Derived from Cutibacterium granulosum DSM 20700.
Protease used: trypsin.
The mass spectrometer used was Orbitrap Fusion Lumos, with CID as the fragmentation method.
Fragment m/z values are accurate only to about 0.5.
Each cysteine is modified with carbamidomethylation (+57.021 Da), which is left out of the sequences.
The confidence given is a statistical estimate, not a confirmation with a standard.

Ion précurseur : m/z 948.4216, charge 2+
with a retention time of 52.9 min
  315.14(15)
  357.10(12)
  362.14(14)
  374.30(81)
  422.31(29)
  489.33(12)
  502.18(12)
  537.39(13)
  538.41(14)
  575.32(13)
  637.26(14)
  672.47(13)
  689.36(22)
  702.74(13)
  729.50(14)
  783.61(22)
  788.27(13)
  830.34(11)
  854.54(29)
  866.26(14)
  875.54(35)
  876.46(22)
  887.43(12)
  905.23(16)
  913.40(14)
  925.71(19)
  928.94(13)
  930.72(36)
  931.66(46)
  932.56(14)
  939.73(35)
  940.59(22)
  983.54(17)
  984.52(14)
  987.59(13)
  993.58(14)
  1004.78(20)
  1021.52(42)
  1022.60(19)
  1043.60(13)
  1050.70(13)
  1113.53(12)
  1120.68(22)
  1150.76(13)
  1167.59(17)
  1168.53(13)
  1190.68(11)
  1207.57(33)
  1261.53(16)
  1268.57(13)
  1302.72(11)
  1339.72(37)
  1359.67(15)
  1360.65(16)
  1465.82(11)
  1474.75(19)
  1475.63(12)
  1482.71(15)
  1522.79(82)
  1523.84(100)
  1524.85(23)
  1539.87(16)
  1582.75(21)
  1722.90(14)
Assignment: WQVCDSHEAFVDFAGK [firm]
PTMs: only the fixed ones
Chemical formula: C85H118N22O26S
Monoisotopic mass: 1894.8308 Da
Mass error: -1.2 ppm
Bond coverage: 10 of 15
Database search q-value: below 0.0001
From protein: N5-carboxyaminoimidazole ribonucleotide synthase (purK, A0A9X5LV30)
Protein's organism: Cutibacterium granulosum
Ions assigned: b2 315.14 | y4 422.31 | y5 537.39 | b5 689.36 | y7 783.61 | y8 854.54 | b15(2+) 875.54 | b7 913.40 | prec-H2O(2+) 939.73 | y9 983.54 | b9 1113.53 | y10 1120.68 | y11 1207.57 | b11 1359.67 | b11+i 1360.65 | b12 1474.75 | b12+i 1475.63 | y13 1482.71